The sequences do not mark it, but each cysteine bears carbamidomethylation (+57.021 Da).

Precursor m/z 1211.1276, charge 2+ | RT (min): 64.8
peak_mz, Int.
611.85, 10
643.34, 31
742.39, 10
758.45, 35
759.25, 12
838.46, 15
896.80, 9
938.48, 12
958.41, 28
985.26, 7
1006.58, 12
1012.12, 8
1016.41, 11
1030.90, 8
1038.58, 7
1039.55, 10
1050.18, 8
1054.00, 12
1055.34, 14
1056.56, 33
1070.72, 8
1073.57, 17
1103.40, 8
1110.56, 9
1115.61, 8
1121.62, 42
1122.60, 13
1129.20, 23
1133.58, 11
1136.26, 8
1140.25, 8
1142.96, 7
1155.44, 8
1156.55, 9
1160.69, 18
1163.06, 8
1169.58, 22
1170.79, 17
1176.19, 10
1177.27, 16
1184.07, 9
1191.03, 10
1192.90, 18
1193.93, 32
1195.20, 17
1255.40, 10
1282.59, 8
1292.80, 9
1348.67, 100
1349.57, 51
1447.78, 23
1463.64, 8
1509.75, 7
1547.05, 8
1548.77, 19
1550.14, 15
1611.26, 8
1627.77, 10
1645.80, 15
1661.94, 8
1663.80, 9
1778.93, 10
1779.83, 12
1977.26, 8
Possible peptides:
#1 LSTNENTLTVGGLYTVDPQTAVK, 0.90
Modifications: none; Molecular formula: C105H173N27O38; Calculated mass: 2420.2435 Da; Precursor error: -1.2 ppm; Intensity explained: 50%; Cleavages seen: 8 of 22; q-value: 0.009
Labelled peaks: 643.34 y6 | 742.39 b7-H2O | 758.45 y7 | 958.41 y9 | 1056.56 b10-NH3 | 1073.57 b10 | 1121.62 y10 | 1122.60 y10 13C | 1169.58 b12-H2O | 1282.59 b13-H2O | 1348.67 y13 | 1349.57 y13 13C | 1447.78 y14 | 1463.64 b14 | 1548.77 y15 | 1645.80 b16-H2O | 1661.94 y16 | 1663.80 b16 | 1778.93 b17 | 1779.83 b17 13C

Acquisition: Enzyme: trypsin. The fragments were produced by CID. Low-resolution MS/MS; allow 0.5 m/z on fragment masses.